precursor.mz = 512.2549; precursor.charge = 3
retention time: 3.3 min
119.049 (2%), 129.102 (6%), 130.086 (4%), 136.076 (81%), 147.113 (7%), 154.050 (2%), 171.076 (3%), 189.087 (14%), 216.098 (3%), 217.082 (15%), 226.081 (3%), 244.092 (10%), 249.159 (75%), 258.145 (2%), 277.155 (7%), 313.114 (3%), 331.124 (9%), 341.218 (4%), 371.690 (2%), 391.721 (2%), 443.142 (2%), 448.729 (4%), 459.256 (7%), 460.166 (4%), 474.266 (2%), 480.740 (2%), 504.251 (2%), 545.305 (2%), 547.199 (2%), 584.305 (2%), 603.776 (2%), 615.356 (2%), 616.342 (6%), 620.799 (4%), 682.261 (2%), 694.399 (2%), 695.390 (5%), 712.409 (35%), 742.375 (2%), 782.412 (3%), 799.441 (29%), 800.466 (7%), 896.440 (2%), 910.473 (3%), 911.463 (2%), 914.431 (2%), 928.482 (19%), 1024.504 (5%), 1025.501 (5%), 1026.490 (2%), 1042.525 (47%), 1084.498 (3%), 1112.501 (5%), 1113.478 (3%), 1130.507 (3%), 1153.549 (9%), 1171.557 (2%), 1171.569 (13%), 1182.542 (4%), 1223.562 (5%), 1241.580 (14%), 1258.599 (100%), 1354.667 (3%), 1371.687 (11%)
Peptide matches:
* YISENESPRPSQK, 0.99
Modified residues: none | Chemical formula: C65H103N19O24 | Intensity explained: 86% | Order not shown by the fragments: P10-Q12
Fragment annotation:
mz,ion
129.102,y1-H2O
130.086,y1-NH3
136.076,imm(Y)
147.113,y1
189.087,int SE-CO
216.098,int SQ
217.082,int SE
226.081,int EN-H2O
244.092,int EN
249.159,a2
258.145,y2-NH3
277.155,b2
313.114,int SEN-H2O
331.124,int SEN
459.256,y4
460.166,int SENE
615.356,y5
620.799,y11-H2O++
694.399,y6-H2O
712.409,y6
782.412,y7-NH3
799.441,y7
910.473,y8-H2O
911.463,y8-NH3
928.482,y8
1025.501,y9-NH3
1042.525,y9
1153.549,y10-H2O
1171.569,y10
1241.580,y11-NH3
1258.599,y11
1354.667,y12-NH3
1371.687,y12

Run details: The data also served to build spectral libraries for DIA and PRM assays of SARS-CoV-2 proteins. The peptides come from proteins digested with trypsin. Which instrument? Orbitrap Fusion Lumos.